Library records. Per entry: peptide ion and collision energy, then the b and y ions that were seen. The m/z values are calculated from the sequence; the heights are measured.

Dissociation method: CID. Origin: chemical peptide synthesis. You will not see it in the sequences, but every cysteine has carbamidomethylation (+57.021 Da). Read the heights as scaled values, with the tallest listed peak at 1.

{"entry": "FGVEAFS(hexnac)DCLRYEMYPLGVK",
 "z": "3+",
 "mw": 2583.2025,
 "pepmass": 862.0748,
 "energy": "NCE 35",
 "mass_to_charge": [304.166,504.245,513.340,628.329,651.314,676.403,764.886,807.443,822.400,936.486,967.455,1040.990,1076.508,1099.549,1141.511,1219.074],
 "intensity": [0.09,0.17,0.17,0.26,0.26,0.22,0.30,0.35,0.30,0.09,0.61,1.00,0.96,0.22,0.35,0.13],
 "ann": ["b3","b5","y5","y10 2+","b6","y6","y12 2+","y7","y13 2+","y8","y14 2+","y15 2+","y16 2+","y9","b17 2+","y19 2+"]}

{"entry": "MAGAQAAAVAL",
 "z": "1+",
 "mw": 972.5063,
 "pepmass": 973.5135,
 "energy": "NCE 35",
 "mass_to_charge": [459.202,515.319,530.239,601.276,643.377,672.313,714.414,771.382,842.419],
 "intensity": [0.02,0.04,0.03,0.05,0.12,0.17,0.06,1.00,0.66],
 "ann": ["b5","y6","b6","b7","y7","b8","y8","b9","b10"]}

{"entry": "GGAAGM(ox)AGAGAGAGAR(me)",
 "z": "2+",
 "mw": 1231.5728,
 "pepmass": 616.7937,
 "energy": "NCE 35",
 "mass_to_charge": [189.135,257.124,260.172,314.146,317.193,388.230,445.252,460.224,461.181,488.735,516.289,524.254,532.218,559.772,573.310,588.283,589.240,644.347,660.277,701.369,717.298,772.406,788.336,845.357,916.394,919.441,973.416,976.463,1044.453,1047.500],
 "intensity": [0.03,0.05,0.02,0.03,0.16,0.12,0.56,0.03,0.20,0.18,0.31,0.26,0.26,0.18,1.00,0.03,0.11,0.30,0.25,0.98,0.10,0.74,0.26,0.05,0.11,0.13,0.03,0.25,0.09,0.02],
 "ann": ["y1","b4","y2","b5","y3","y4","y5","y11 2+","b6","y12 2+","y6","y13 2+","b7","y14 2+","y7","y15 2+","b8","y8","b9","y9","b10","y10","b11","b12","b13","y11","b14","y12","b15","y13"]}

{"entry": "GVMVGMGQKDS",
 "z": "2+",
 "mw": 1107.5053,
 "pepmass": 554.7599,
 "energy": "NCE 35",
 "mass_to_charge": [221.077,288.138,349.172,387.206,411.195,444.228,476.715,477.230,502.239,526.249,534.252,575.268,632.289,665.292,722.314,760.348,821.382,888.443,952.423,1003.470],
 "intensity": [0.07,0.19,0.13,0.18,0.03,0.09,0.45,0.19,1.00,0.17,0.17,0.16,0.04,0.12,0.54,0.14,0.19,0.22,0.10,0.06],
 "ann": ["y2","b3","y3","b4","y8 2+","b5","y9 2+","y4","b10 2+","y10 2+","y5","b6","b7","y6","y7","b8","y8","b9","y9","b10"]}

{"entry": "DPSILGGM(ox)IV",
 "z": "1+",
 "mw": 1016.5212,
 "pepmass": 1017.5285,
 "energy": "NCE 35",
 "mass_to_charge": [413.203,492.249,526.287,583.309,605.333,640.330,718.417,787.365,805.449,900.450,902.502],
 "intensity": [0.01,0.03,0.14,0.08,0.20,0.10,0.07,0.63,0.05,1.00,0.04],
 "ann": ["b4","y5","b5","b6","y6","b7","y7","b8","y8","b9","y9"]}

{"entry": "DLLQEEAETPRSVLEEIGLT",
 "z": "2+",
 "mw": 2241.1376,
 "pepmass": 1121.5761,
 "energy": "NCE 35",
 "mass_to_charge": [403.255,532.298,599.304,661.340,728.346,774.424,791.410,799.383,855.931,920.452,928.426,950.979,976.994,1005.505,1007.521,1029.474,1062.047,1064.063,1213.679,1282.627,1314.726,1369.659,1443.769,1468.728,1514.806,1581.812,1643.849,1710.854,1839.897,1952.981],
 "intensity": [0.02,0.02,0.01,0.02,0.03,0.02,0.02,0.05,0.07,0.35,0.14,0.02,0.40,0.65,0.03,0.25,1.00,0.04,0.36,0.03,0.19,0.02,0.04,0.10,0.03,0.09,0.02,0.09,0.06,0.04],
 "ann": ["y4","y5","b5","y6","b6","y7","b14 2+","b7","b15 2+","b16 2+","b8","y17 2+","b17 2+","b18 2+","y18 2+","b9","b19 2+","y19 2+","y11","b11","y12","b12","y13","b13","y14","b14","y15","b15","b16","b17"]}

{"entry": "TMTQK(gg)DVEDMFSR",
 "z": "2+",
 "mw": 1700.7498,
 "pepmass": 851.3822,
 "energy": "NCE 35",
 "mass_to_charge": [262.151,334.143,409.219,410.187,462.202,540.260,620.785,647.276,655.287,684.814,704.340,720.810,735.338,784.329,800.858,819.367,883.398,918.435,998.425,1047.478,1162.505,1240.563,1293.545,1368.621,1440.613,1469.669,1527.645],
 "intensity": [0.06,0.01,0.17,0.02,0.02,0.32,0.12,0.01,0.31,0.10,0.15,0.02,1.00,0.39,0.08,0.12,0.21,0.13,0.62,0.11,0.12,0.34,0.08,0.05,0.09,0.06,0.03],
 "ann": ["y2","b3","y3","b6 2+","b4","y4","y9 2+","b10 2+","y5","y10 2+","b5","b11 2+","y11 2+","y6","y12 2+","b6","y7","b7","y8","b8","b9","y9","b10","y10","b11","y11","b12"]}